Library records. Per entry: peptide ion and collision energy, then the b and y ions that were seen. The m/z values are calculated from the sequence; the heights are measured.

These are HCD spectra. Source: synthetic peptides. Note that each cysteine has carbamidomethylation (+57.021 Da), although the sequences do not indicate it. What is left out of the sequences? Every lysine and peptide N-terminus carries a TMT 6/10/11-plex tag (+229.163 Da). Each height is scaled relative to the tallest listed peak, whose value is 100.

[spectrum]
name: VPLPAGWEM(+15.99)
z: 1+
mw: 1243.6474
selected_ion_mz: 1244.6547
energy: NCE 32
mass | Relative % | annotation
166.053 | 2 | y1
329.239 | 98 | b1
426.291 | 24 | b2
481.175 | 5 | y3
538.197 | 7 | y4
539.375 | 100 | b3
609.234 | 3 | y5
636.428 | 4 | b4
706.286 | 84 | y6
707.465 | 23 | b5
764.487 | 20 | b6
819.371 | 6 | y7
916.423 | 44 | y8
950.566 | 21 | b7
1079.609 | 27 | b8

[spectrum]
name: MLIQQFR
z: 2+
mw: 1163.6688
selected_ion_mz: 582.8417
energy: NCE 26
mass | Relative % | annotation
175.119 | 100 | y1
322.187 | 12 | y2
361.211 | 62 | b1
474.295 | 41 | b2
578.305 | 14 | y4
587.379 | 51 | b3
691.389 | 16 | y5
715.437 | 31 | b4
804.473 | 36 | y6
843.496 | 36 | b5
990.564 | 14 | b6

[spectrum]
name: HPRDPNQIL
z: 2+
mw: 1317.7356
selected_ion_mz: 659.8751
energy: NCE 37
mass | Relative % | annotation
132.102 | 5 | y1
245.186 | 7 | y2
367.229 | 70 | b1
368.209 | 42 | b4++
473.756 | 30 | b6++
537.786 | 100 | b7++
584.340 | 10 | y5
594.328 | 27 | b8++
735.410 | 21 | b4
946.506 | 10 | b6
952.521 | 65 | y8
1074.564 | 10 | b7

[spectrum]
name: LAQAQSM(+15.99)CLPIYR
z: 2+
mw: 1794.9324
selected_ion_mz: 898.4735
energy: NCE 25
mass | Relative % | annotation
175.119 | 50 | y1
343.254 | 100 | b1
414.291 | 75 | b2
542.350 | 75 | b3
548.319 | 75 | y4
613.387 | 50 | b4
741.446 | 25 | b5
1248.628 | 25 | b9